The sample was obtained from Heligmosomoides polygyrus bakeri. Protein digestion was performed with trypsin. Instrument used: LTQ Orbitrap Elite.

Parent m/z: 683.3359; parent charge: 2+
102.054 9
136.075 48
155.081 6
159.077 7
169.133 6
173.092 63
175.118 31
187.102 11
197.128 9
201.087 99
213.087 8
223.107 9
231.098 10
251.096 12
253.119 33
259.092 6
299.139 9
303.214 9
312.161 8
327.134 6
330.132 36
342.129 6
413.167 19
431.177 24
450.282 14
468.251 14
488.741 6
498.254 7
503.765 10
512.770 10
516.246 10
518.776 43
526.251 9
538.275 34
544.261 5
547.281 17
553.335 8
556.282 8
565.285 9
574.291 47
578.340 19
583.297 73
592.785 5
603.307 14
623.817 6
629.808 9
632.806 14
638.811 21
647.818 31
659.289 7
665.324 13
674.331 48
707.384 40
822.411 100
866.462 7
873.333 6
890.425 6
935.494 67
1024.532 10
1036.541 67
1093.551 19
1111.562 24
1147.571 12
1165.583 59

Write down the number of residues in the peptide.
The peptide is 11 residues long.

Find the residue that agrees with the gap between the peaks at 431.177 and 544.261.
The gap equals 113.084 and corresponds to leucine or isoleucine (L/I), which has a residue mass of 113.084.

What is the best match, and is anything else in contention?
AEETLDEQFKR
Match probability: 0.99

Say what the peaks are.
imm E at 102.054; a2 at 173.092; y1 at 175.118; b2 at 201.087; int(ET-H2O) at 213.087; int(ET) at 231.098; int(EE) at 259.092; y2 at 303.214; b3 at 330.132; b4-H2O at 413.167; b4 at 431.177; y3 at 450.282; y7(2+) at 468.251; y8(2+) at 518.776; b5-H2O at 526.251; b5 at 544.261; y9-H2O(2+) at 574.291; y4 at 578.340; y9(2+) at 583.297; y10-H2O(2+) at 638.811; y10(2+) at 647.818; b6 at 659.289; precursor-H2O(2+) at 674.331; y5 at 707.384; y6 at 822.411; y7 at 935.494; y8 at 1036.541; y9-H2O at 1147.571; y9 at 1165.583

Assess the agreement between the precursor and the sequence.
Calc. m/z 683.3359, error 0.0 ppm.

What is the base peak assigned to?
At m/z 822.411 the ion is y6, which denotes the last 6 residues (DEQFKR), charge 1+.